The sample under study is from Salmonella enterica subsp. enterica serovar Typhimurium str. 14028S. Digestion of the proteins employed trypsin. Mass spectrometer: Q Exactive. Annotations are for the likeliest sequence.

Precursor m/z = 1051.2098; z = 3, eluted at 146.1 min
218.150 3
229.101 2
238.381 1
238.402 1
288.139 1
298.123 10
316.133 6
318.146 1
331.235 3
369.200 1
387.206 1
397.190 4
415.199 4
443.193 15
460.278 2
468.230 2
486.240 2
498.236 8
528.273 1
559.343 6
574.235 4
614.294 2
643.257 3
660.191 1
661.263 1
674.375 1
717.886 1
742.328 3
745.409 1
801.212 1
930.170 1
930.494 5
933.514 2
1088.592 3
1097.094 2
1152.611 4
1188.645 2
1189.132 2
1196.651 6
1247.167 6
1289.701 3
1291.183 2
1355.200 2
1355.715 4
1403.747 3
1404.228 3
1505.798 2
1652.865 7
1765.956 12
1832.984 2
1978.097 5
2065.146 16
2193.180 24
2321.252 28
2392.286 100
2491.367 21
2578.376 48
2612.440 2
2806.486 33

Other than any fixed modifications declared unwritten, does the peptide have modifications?
Yes. On the peptide: cyclisation to pyroglutamate on the N-terminus.

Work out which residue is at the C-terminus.
It is lysine (K).

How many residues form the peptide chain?
Its length is 29 residues.

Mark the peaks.
218.150,y2
331.235,y3
460.278,y4
559.343,y5
674.375,y6
745.409,y7
717.886,y13++
1505.798,y14
1652.865,y15
1765.956,y16
1978.097,y18
2065.146,y19
2193.180,y20
1097.094,y20++
2321.252,y21
2392.286,y22
1196.651,y22++
2491.367,y23
2578.376,y24
1289.701,y24++
2806.486,y26
1403.747,y26++
443.193,b4
574.235,b5
661.263,b6
1088.592,y20-NH3++
1152.611,y21-NH3++
643.257,b6-H2O
742.328,b7-H2O
318.146,a3
415.199,a4
229.101,int(PM)
298.123,int(PMS-H2O)
316.133,int(PMS)
486.240,int(PMSVA)
614.294,int(PMSVAQ)

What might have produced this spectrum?
[-17.0265]-QYAPMSVAQQSLVLFAAERGYLADVELAK (confidence 99%)

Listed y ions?
y2, y3, y4, y5, y6, y7, y13, y14, y15, y16, y18, y19, y20, y21, y22, y23, y24 and y26.